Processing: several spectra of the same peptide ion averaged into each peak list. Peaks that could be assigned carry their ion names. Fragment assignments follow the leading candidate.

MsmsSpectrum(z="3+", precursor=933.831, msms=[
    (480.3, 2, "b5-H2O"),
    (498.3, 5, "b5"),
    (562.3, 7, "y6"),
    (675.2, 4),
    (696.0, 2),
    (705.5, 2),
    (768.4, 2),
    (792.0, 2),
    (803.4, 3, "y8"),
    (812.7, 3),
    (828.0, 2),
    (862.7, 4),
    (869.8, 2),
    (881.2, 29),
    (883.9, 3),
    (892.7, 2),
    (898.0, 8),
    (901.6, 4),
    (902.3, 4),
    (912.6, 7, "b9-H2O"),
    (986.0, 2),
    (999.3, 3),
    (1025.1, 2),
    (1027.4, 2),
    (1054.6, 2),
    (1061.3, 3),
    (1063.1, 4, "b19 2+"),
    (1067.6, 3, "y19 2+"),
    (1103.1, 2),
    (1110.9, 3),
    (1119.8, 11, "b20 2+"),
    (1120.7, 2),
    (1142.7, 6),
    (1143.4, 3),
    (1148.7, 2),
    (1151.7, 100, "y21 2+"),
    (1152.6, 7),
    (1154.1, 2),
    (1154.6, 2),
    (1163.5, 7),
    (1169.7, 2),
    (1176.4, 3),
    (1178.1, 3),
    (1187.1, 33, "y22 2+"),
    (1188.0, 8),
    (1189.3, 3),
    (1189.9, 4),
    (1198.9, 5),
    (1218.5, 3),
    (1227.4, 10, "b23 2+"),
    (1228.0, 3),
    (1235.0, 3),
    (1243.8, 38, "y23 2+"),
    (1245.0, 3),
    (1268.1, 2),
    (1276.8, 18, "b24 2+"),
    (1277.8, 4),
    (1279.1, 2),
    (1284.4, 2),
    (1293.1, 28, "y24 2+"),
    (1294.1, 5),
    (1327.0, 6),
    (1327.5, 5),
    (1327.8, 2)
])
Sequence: TLVIAPAYTTHLQLTDEEQISAGVTK 0.99
Bonds covered: 10 of 25 | Species: Schizosaccharomyces pombe

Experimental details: The biological material was derived from Schizosaccharomyces pombe. The technique used to fragment the peptides was CID. MS2 resolution: low (0.5 m/z tolerance).